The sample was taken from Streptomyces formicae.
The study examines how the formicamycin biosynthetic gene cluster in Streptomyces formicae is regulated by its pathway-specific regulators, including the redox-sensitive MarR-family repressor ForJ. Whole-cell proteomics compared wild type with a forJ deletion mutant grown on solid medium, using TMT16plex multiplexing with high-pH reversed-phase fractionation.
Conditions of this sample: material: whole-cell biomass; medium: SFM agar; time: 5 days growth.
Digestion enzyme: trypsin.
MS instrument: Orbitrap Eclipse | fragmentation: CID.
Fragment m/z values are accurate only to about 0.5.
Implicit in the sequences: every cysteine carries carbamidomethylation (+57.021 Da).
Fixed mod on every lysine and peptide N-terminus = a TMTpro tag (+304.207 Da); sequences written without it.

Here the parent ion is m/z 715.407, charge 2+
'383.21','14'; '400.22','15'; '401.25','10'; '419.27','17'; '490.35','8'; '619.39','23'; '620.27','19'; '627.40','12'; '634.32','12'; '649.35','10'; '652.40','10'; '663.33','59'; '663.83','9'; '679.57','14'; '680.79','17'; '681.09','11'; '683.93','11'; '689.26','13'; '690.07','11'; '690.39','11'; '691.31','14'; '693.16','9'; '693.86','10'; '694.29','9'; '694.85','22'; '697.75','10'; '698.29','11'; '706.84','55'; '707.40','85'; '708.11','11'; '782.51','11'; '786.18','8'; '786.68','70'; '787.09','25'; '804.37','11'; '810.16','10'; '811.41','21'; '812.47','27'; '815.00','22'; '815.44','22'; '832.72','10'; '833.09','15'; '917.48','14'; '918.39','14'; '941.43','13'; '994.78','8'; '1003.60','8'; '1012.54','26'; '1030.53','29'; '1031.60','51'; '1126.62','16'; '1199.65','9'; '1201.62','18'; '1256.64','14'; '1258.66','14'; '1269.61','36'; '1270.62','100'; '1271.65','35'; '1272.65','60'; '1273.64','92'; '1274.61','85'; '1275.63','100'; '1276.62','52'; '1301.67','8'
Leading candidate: NAEALNLPGAR
How sure: very high, 99%
Modified residues: only the fixed ones | Elemental formula: C55[13C]7H105N17[15N]2O19 | Explained intensity: 15% | Protein: Glycine dehydrogenase (decarboxylating) (gcvP, A0A291Q3R1) | Taxon: Streptomyces formicae | Neutral mass: 1428.799 Da
Peak labels:
  706.84 p-H2O++
  1030.53 b7+
  1012.54 b7-H2O+
  619.39 b3+
  811.41 y8+
  419.27 b1+
  400.22 y4+
  917.48 b6+
  383.21 y4-NH3+
  627.40 y6+
  490.35 b2+
  994.78 y10-NH3+